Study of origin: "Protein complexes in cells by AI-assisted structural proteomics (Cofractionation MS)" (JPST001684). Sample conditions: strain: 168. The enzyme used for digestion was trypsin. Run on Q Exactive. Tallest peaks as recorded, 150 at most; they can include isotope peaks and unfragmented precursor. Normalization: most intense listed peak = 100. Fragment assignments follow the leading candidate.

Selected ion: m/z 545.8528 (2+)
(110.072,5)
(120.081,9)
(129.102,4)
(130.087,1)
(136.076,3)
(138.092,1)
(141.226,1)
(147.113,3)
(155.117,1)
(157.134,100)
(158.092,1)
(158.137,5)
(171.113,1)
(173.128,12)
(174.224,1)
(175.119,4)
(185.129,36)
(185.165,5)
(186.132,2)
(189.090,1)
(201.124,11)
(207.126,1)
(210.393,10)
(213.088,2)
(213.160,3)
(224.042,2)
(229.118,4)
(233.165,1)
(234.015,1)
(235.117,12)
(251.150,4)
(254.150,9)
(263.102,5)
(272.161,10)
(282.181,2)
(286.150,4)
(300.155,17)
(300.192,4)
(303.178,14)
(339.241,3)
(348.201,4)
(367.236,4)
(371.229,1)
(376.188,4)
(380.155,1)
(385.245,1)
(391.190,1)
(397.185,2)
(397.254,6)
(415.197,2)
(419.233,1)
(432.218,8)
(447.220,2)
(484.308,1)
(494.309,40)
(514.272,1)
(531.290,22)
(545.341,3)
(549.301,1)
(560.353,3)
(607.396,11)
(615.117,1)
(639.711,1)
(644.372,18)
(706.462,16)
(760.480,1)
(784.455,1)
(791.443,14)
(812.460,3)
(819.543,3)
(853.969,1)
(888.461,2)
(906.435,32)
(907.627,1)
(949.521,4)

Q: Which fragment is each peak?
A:
y1+ 147.113
y3+ 397.254
y4+ 494.309
y5+ 607.396
y6+ 706.462
y7+ 819.543
b2+ 185.129
b3+ 272.161
b4+ 385.245
b5+ 484.308
y1-H2O+ 129.102
y1-NH3+ 130.087
b3-H2O+ 254.150
b4-H2O+ 367.236
a2+ 157.134
int(LS-CO) 173.128
int(LV-CO) 185.165
int(LS) 201.124
int(PH-CO) 207.126
int(LV) 213.160
int(PH) 235.117
int(HL) 251.150
int(SLV-H2O) 282.181
int(SLV) 300.192
int(LPH) 348.201
H immonium 110.072
a2+ 13C 158.137
b2+ 13C 186.132

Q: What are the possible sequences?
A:
#1 ALSLVLPHLK - very high, 99%

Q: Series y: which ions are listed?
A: y1, y3, y4, y5, y6 and y7.

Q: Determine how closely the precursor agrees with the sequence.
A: m/z (calc) = 545.8528; error = 0.0 ppm.